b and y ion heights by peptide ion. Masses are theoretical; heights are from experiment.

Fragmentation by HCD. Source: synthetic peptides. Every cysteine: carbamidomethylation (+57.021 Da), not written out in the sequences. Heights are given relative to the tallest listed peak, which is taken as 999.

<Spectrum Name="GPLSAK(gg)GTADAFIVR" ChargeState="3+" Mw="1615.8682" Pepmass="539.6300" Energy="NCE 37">
<mz_array>155.081 175.119 268.166 274.187 355.198 387.271 426.235 534.340 605.377 668.373 720.404 791.441 892.489 949.510 1191.648 1262.685</mz_array>
<intensity_array>959 709 200 370 90 669 110 979 999 60 929 569 210 969 80 70</intensity_array>
<label>"b_2+" "y_1+" "b_3+" "y_2+" "b_4+" "y_3+" "b_5+" "y_4+" "y_5+" "b_6+" "y_6+" "y_7+" "y_8+" "y_9+" "y_10+" "y_11+"</label>
</Spectrum>

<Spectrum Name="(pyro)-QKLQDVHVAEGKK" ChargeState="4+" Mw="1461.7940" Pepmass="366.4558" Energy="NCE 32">
<mz_array>147.113 166.618 240.134 241.142 256.817 266.658 275.208 289.840 316.192 332.229 353.218 384.722 416.719 434.256 461.272 466.253 481.277 491.769 501.772 532.309 555.799 596.304 631.377 695.372 768.436 832.431</mz_array>
<intensity_array>919 759 999 110 400 60 180 220 90 569 749 989 350 160 340 50 120 220 30 819 60 230 460 90 200 140</intensity_array>
<label>"y_1+" "y_3++" "b_2+" "b_4++" "y_7+++" "y_5++" "y_2+" "y_8+++" "y_6++" "y_3+" "b_3+" "y_7++" "b_7++" "y_8++" "y_4+" "b_8++" "b_4+" "y_9++" "b_9++" "y_5+" "y_10++" "b_5+" "y_6+" "b_6+" "y_7+" "b_7+"</label>
</Spectrum>

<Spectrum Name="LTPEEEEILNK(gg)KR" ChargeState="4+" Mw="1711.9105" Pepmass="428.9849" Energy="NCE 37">
<mz_array>175.119 215.139 273.180 303.214 330.201 386.743 441.234 443.285 507.806 545.352 570.277 572.328 636.849 659.395 701.370 772.479 885.563 1014.605 1143.648</mz_array>
<intensity_array>290 400 50 240 180 519 50 210 120 380 30 40 30 999 30 759 150 70 20</intensity_array>
<label>"y_1+" "b_2+" "y_3++" "y_2+" "y_4++" "y_5++" "b_4+" "y_6++" "y_7++" "y_3+" "b_5+" "y_8++" "y_9++" "y_4+" "y_10++" "y_5+" "y_6+" "y_7+" "y_8+"</label>
</Spectrum>

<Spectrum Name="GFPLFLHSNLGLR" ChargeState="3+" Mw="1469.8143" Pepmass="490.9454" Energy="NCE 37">
<mz_array>175.119 205.097 288.203 302.150 345.224 398.725 455.267 458.309 528.801 572.352 585.343 633.870 659.383 796.442 909.526 1056.595 1169.679</mz_array>
<intensity_array>200 100 30 10 170 629 150 150 180 240 120 40 999 789 320 240 50</intensity_array>
<label>"y_1+" "b_2+" "y_2+" "b_3+" "y_3+" "y_7++" "y_8++" "y_4+" "y_9++" "y_5+" "y_10++" "y_11++" "y_6+" "y_7+" "y_8+" "y_9+" "y_10+"</label>
</Spectrum>

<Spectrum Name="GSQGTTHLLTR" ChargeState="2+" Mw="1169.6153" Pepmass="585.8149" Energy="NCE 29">
<mz_array>145.061 175.119 276.167 320.200 330.141 370.724 389.251 421.248 449.759 502.335 513.788 557.304 639.394 669.295 740.441 782.379 841.489 895.463 898.510 1026.569</mz_array>
<intensity_array>40 230 180 30 50 30 290 40 360 320 300 300 470 80 470 90 300 120 999 30</intensity_array>
<label>"b_2+" "y_1+" "y_2+" "y_5++" "b_4+" "y_6++" "y_3+" "y_7++" "y_8++" "y_4+" "y_9++" "y_10++" "y_5+" "b_7+" "y_6+" "b_8+" "y_7+" "b_9+" "y_8+" "y_9+"</label>
</Spectrum>